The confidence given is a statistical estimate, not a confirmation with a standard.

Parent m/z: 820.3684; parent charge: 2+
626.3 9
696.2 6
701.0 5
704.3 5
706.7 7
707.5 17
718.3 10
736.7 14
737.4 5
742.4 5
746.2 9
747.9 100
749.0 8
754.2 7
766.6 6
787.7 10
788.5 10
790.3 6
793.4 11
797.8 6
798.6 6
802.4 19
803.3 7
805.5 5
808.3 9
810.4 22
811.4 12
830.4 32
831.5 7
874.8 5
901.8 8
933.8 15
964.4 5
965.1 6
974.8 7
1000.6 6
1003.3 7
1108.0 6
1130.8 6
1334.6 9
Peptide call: NC[+57.0215]M[+15.9949]AM[+15.9949]GIPKADITW
Confidence: fairly high, 90%
Elemental formula: C69H110N18O22S3 | Precursor error: +1.1 ppm | Share of listed intensity explained: 21% | Bonds covered: 4 of 13 | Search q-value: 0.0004 | Protein match: Matrix-remodeling-associated protein 5 (MXRA5, Q9NR99) | Residues: 2754-2767 | Species: Homo sapiens | Neutral mass: 1638.722 Da | Order taken from the database: N1-M5, G6-I7, P8-I12
What each peak is:
626.3 9 unknown
696.2 6 unknown
701.0 5 unknown
704.3 5 unknown
706.7 7 unknown
707.5 17 unknown
718.3 10 b13^2
736.7 14 unknown
737.4 5 unknown
742.4 5 unknown
746.2 9 unknown
747.9 100 unknown
749.0 8 unknown
754.2 7 unknown
766.6 6 unknown
787.7 10 unknown
788.5 10 unknown
790.3 6 unknown
793.4 11 b7-NH3
797.8 6 unknown
798.6 6 unknown
802.4 19 unknown
803.3 7 unknown
805.5 5 unknown
808.3 9 unknown
810.4 22 b7
811.4 12 unknown
830.4 32 y7
831.5 7 y7 13C
874.8 5 unknown
901.8 8 unknown
933.8 15 unknown
964.4 5 unknown
965.1 6 unknown
974.8 7 unknown
1000.6 6 y9
1003.3 7 unknown
1108.0 6 unknown
1130.8 6 unknown
1334.6 9 b12

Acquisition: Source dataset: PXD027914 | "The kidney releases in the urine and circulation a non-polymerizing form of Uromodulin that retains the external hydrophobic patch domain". Material from Homo sapiens was analysed. Conditions of this sample: method: Orbitrap Fusion Lumos, chymotrypsin digest, CID. Proteolysis was carried out with chymotrypsin. Fragmentation type: CID. Fragment tolerance: 0.5 m/z.